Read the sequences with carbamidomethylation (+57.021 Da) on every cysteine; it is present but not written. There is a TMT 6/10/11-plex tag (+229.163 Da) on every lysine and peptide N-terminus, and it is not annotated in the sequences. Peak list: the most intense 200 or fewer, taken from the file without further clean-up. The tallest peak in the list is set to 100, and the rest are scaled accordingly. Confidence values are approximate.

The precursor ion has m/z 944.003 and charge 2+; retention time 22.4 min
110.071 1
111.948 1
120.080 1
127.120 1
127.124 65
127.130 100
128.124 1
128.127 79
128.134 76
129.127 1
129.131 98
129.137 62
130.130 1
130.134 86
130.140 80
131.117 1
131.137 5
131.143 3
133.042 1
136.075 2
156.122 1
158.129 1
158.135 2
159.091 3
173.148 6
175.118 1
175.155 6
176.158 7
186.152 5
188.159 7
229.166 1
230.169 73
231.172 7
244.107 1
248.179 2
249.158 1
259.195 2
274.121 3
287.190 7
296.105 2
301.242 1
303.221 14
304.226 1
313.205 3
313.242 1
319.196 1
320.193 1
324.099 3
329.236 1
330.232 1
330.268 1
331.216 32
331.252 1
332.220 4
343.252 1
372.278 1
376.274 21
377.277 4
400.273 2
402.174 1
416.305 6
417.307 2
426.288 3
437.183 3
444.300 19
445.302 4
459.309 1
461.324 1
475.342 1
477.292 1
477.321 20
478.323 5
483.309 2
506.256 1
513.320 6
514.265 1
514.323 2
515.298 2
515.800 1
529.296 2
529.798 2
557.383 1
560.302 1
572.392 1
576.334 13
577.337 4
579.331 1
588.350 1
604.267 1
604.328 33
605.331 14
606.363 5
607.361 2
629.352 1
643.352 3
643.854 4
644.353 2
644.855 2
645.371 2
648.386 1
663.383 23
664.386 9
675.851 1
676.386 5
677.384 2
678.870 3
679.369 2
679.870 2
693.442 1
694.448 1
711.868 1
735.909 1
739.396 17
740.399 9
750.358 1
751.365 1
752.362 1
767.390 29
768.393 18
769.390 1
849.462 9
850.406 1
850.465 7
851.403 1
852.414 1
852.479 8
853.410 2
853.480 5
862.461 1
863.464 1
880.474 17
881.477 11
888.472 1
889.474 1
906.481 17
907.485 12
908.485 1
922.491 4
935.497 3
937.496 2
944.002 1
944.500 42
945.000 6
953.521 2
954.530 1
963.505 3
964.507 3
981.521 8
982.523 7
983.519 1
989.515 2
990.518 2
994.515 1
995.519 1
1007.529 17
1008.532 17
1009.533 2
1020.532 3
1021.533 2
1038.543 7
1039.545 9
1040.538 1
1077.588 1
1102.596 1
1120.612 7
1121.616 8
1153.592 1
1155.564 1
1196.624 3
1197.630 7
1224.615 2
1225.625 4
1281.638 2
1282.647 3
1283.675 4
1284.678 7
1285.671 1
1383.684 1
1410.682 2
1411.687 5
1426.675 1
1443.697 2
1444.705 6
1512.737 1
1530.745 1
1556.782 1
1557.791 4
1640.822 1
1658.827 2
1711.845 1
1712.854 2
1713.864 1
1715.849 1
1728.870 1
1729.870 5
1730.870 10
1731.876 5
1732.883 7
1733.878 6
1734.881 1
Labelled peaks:
- 127.120: tag reporter
- 127.124: tag reporter
- 127.130: tag reporter
- 128.124: tag reporter
- 128.127: tag reporter
- 128.134: tag reporter
- 129.127: tag reporter
- 129.131: tag reporter
- 129.137: tag reporter
- 130.130: tag reporter
- 130.134: tag reporter
- 130.140: tag reporter
- 131.137: tag reporter
- 131.143: tag reporter
- 133.042: C(cam) immonium
- 136.075: Y immonium
- 159.091: W immonium
- 230.169: intact tag
- 231.172: intact tag isotope
- 244.107: internal GW
- 274.121: internal LC
- 296.105: internal CY-CO
- 303.221: a1
- 304.226: a1 isotope
- 324.099: internal CY
- 331.216: b1
- 332.220: b1 isotope
- 376.274: y1
- 377.277: y1 isotope
- 402.174: internal TGWG
- 416.305: a2
- 417.307: a2 isotope
- 426.288: b2-H2O
- 437.183: internal LCY
- 444.300: b2
- 445.302: b2 isotope
- 459.309: y2-H2O
- 477.321: y2
- 478.323: y2 isotope
- 576.334: a3
- 577.337: a3 isotope
- 588.350: y3-H2O
- 604.328: b3
- 605.331: b3 isotope
- 606.363: y3
- 607.361: y3 isotope
- 645.371: y4-H2O
- 663.383: y4
- 664.386: y4 isotope
- 739.396: a4
- 740.399: a4 isotope
- 767.390: b4
- 768.393: b4 isotope
- 769.390: b4 2nd isotope
- 849.462: y5
- 850.465: y5 isotope
- 852.479: a5
- 853.480: a5 isotope
- 862.461: b5-H2O
- 863.464: b5-H2O isotope
- 880.474: b5
- 881.477: b5 isotope
- 888.472: y6-H2O
- 889.474: y6-H2O isotope
- 906.481: y6
- 907.485: y6 isotope
- 908.485: y6 2nd isotope
- 935.497: prec-NH3^2+
- 944.002: prec^2+
- 953.521: a6
- 954.530: a6 isotope
- 963.505: b6-H2O
- 964.507: b6-H2O isotope
- 981.521: b6
- 982.523: b6 isotope
- 983.519: b6 2nd isotope
- 989.515: y7-H2O
- 990.518: y7-H2O isotope
- 1007.529: y7
- 1008.532: y7 isotope
- 1009.533: y7 2nd isotope
- 1020.532: b7-H2O
- 1021.533: b7-H2O isotope
- 1038.543: b7
- 1039.545: b7 isotope
- 1102.596: y8-H2O
- 1120.612: y8
- 1121.616: y8 isotope
- 1196.624: a8
- 1224.615: b8
- 1281.638: b9
- 1283.675: y9
- 1410.682: b10
- 1426.675: y10-NH3
- 1443.697: y10
- 1556.782: y11
Rank 1: TLCYITGWGETK [0.99]
Formula: C80[13C]8H137N17[15N]2O24S
Monoisotopic mass: 1886.0014 Da
Measured neutral mass: 1885.991 Da
Stretches of unproven order: none

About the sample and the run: Protein digestion was performed with trypsin. Fragmentation technique: HCD.